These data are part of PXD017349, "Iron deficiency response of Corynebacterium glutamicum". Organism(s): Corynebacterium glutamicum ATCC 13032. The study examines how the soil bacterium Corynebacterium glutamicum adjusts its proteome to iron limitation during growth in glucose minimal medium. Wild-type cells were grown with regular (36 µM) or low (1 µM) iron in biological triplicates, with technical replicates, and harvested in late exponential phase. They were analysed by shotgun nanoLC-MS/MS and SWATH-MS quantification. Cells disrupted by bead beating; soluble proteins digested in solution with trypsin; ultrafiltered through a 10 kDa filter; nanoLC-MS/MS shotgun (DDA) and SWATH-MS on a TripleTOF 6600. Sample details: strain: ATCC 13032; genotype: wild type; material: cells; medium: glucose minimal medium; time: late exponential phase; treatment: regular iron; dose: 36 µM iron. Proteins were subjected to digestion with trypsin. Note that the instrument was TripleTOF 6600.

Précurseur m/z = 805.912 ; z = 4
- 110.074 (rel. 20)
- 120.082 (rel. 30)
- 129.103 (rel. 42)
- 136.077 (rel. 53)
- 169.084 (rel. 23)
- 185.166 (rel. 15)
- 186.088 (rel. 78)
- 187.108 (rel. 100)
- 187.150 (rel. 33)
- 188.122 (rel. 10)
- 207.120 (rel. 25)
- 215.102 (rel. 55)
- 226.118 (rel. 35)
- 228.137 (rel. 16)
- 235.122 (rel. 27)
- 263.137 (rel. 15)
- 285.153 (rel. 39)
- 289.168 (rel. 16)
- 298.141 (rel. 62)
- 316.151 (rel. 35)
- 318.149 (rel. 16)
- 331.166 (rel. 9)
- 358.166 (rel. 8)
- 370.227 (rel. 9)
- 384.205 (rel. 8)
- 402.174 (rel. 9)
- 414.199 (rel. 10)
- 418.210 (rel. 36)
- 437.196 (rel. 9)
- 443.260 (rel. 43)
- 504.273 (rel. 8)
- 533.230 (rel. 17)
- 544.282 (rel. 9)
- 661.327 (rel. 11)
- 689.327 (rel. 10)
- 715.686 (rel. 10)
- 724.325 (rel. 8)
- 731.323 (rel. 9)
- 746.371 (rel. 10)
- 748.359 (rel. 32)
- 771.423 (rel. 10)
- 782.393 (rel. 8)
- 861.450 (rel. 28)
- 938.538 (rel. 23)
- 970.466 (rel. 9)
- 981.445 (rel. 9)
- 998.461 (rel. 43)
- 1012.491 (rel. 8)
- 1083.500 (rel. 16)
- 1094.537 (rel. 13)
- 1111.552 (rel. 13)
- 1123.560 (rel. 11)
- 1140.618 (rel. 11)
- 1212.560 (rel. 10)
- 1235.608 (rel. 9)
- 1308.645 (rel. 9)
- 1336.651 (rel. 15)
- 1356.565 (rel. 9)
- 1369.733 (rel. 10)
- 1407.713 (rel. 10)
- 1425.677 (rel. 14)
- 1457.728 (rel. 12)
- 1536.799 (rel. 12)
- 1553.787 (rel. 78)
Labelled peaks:
immonium H	110.074
immonium F	120.082
immonium Y	136.077
b2	186.088
int PGA	226.118
b3	285.153
y6(2+)	331.166
y4	418.210
y5	533.230
y6	661.327
y7-NH3	731.323
y7	748.359
y8	861.450
y10	1123.560
y22-H2O(2+)	1212.560
b27-H2O(2+)	1457.728
Assignment: GQVIVKPGAYTPHTEFEGSVYVLSKDEGGR
P(correct): 90%
Runners-up: none in contention
Mods: none | Monoisotopic mass: 3219.6200 Da | Bonds covered: 8 of 29 | Protein's organism: Corynebacterium glutamicum
Further peaks fit a co-eluting peptide: DVTITSFTPSTQSDRPELPQAK (3+, m/z 806.74): b2 215.102, b3 316.151, y4 443.260, y8 938.538, y14 1553.787